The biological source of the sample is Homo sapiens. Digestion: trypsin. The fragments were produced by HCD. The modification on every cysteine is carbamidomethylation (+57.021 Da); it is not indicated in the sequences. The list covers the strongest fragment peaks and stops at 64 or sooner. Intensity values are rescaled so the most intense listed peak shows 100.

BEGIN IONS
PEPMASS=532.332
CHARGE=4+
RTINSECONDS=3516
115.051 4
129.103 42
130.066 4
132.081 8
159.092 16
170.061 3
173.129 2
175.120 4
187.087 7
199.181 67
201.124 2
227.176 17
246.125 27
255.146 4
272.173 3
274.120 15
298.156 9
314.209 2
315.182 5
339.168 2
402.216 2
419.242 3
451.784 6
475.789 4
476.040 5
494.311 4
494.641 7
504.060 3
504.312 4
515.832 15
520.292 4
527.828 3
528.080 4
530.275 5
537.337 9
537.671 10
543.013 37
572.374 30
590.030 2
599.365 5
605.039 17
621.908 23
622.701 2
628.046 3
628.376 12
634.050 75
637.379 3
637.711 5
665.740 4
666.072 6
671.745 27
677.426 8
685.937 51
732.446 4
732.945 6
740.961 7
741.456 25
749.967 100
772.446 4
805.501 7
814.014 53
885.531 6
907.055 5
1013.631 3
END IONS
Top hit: LLSWKQQVLKLLRTFPR
Probability correct: 0.99
Mods: none
Theoretical neutral mass: 2125.2888 Da
Order taken from the database: L11-R13
Ions assigned: 159.09 -> immonium W, 173.13 -> internal LS-CO, 175.12 -> y1, 199.18 -> a2, 201.12 -> internal LS, 227.18 -> b2, 246.13 -> internal SW-CO, 255.15 -> y2-NH3, 272.17 -> y2, 274.12 -> internal SW, 314.21 -> b3, 315.18 -> internal WK, 402.22 -> y3-NH3, 419.24 -> y3, 451.78 -> y7(2+), 475.79 -> y15(4+), 476.04 -> y15(4+) isotope, 504.06 -> y16(4+), 504.31 -> y16(4+) isotope, 515.83 -> y8(2+), 520.29 -> y4, 527.83 -> prec-H2O(4+), 528.08 -> prec-NH3(4+), 530.28 -> internal SWKQ, 543.01 -> y13(3+), 572.37 -> y9(2+), 605.04 -> y14(3+), 621.91 -> y10(2+), 634.05 -> y15(3+), 671.75 -> y16(3+), 677.43 -> y11-NH3(2+), 685.94 -> y11(2+), 740.96 -> y12-H2O(2+), 741.46 -> y12-NH3(2+), 749.97 -> y12(2+), 772.45 -> y6-NH3, 805.50 -> y13-NH3(2+), 814.01 -> y13(2+), 885.53 -> y7-NH3, 907.06 -> y14(2+), 1013.63 -> y8-NH3